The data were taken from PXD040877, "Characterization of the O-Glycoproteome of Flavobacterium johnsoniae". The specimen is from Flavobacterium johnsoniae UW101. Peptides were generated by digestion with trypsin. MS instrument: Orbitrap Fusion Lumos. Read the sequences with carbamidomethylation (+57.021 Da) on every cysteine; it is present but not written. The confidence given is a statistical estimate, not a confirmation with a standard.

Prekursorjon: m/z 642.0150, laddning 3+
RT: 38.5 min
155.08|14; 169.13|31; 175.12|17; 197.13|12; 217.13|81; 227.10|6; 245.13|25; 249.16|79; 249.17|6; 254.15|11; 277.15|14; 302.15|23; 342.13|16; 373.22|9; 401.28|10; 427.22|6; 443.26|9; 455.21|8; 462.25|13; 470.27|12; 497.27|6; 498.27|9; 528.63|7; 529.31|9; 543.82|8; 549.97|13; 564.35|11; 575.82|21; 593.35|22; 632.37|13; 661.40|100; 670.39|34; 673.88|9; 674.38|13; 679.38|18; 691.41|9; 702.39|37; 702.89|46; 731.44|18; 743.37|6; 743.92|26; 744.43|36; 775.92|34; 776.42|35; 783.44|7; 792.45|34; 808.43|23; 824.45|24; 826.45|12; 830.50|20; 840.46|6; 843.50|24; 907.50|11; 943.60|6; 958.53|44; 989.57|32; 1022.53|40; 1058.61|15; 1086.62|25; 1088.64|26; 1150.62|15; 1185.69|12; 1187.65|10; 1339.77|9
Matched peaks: y1 +R = 175.12 | y3 +LI = 401.28 | y4 +Y = 564.35 | y5 +P = 661.40 | y6 +M(+15.99) = 808.43 | y7 +V = 907.50 | y8 +D = 1022.53 | y9 +K = 1150.62 | y9++ = 575.82 | y11++ +PV = 673.88 | y12++ +G = 702.39 | y13++ +F = 775.92 | y14++ +P = 824.45 | y14+++ = 549.97 | b2 +YL = 277.15 | y7-CH4SO = 843.50 | y8-CH4SO = 958.53 | y9-CH4SO = 1086.62 | y9-CH4SO++ = 543.82 | y12-CH4SO = 1339.77 | y12-CH4SO++ = 670.39 | y13-CH4SO++ = 743.92 | y14-CH4SO++ = 792.45 | a2 = 249.16 | internal-GPV = 254.15 | internal-PFG = 302.15 | internal-PFGPV = 498.27 | y11++ iso1 = 674.38 | y12++ iso1 = 702.89 | y13-CH4SO++ iso1 = 744.43 | y13++ iso1 = 776.42
Assignment: YLPFGPVKDVM(+15.99)PYLIR
ID confidence: 99%
Other contenders: -
Modifications: oxidation on M11; Formula: C93H142N20O22S; Precursor mass error: -5.0 ppm; Bond coverage: 12 of 15; Protein: Proline dehydrogenase (Fjoh_2814, A5FG39); Protein positions: 345-360; Protein's organism: Flavobacterium johnsoniae
Probable second peptide in the scan: VPVGLQFINAVK (2+, m/z 642.88): b2 = 197.13 | y6 = 691.41 | y9 = 989.57 | y10 = 1088.64 | y11 = 1185.69